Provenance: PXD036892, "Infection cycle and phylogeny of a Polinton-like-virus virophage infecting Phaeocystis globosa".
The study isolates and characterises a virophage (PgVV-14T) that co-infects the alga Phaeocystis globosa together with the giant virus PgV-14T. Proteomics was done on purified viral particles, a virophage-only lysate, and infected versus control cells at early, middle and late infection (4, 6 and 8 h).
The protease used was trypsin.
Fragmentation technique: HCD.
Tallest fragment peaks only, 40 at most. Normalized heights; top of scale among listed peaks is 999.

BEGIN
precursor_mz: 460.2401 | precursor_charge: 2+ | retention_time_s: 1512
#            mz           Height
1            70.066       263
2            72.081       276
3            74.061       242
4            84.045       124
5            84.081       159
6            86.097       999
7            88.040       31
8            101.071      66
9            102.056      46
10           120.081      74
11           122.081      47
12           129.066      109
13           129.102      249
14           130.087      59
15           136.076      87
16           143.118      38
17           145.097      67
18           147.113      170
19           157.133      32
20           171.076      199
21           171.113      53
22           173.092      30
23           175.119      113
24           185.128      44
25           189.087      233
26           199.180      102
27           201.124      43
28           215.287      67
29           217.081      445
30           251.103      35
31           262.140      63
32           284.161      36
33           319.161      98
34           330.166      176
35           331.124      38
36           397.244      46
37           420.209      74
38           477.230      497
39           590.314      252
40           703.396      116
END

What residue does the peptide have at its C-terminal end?
Lysine (K).

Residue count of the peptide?
9 residues long.

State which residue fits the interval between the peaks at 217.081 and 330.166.
Observed difference: 113.085. Matching residue: leucine or isoleucine (L/I). Residue mass: 113.084.

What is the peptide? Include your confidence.
TDLIGTGDK
Posterior probability: 0.99

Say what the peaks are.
[(147.113, "y1"), (262.140, "y2"), (319.161, "y3"), (420.209, "y4"), (477.230, "y5"), (590.314, "y6"), (703.396, "y7"), (217.081, "b2"), (330.166, "b3"), (129.102, "y1-H2O"), (130.087, "y1-NH3"), (74.061, "a1"), (189.087, "a2"), (143.118, "IG-CO internal"), (171.113, "IG internal"), (331.124, "GTGD internal"), (84.081, "immonium K-NH3"), (86.097, "immonium L/I"), (88.040, "immonium D")]

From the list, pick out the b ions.
b2 and b3.

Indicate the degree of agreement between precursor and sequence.
The deviation from the calculated m/z of 460.2402 is -0.2 ppm.

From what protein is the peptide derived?
Homoserine dehydrogenase (PANT1444_LOCUS6601, A0A7S0EDE8, Phaeocystis antarctica), residues 221 to 229 (not unique: other genes encoding it, 1).